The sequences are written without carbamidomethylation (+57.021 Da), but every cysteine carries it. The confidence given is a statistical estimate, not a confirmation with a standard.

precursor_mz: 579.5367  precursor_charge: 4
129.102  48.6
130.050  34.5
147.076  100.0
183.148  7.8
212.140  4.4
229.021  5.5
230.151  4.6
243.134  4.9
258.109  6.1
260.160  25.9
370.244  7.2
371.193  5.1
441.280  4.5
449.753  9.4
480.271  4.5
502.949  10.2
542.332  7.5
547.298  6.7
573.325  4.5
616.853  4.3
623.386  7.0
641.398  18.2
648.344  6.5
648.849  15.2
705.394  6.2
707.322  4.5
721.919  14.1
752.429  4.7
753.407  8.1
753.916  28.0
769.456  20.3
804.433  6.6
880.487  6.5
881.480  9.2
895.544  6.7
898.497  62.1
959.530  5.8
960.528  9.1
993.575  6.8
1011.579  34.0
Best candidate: KTLEEEAKTHEAQIQEM[Oxidation]RQ [possible]
Precursor neutral mass: 2314.118 Da
Labelled peaks: [(130.050, "y1-NH3+"), (147.076, "y1+"), (212.140, "b2-H2O+"), (230.151, "b2+"), (371.193, "int. IQE"), (707.322, "y5+")]

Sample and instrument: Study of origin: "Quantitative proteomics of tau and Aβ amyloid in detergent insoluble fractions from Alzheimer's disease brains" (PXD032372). Sample from Homo sapiens. Proteins were digested with Lys-N. Instrument: Orbitrap Eclipse (fragmentation by HCD).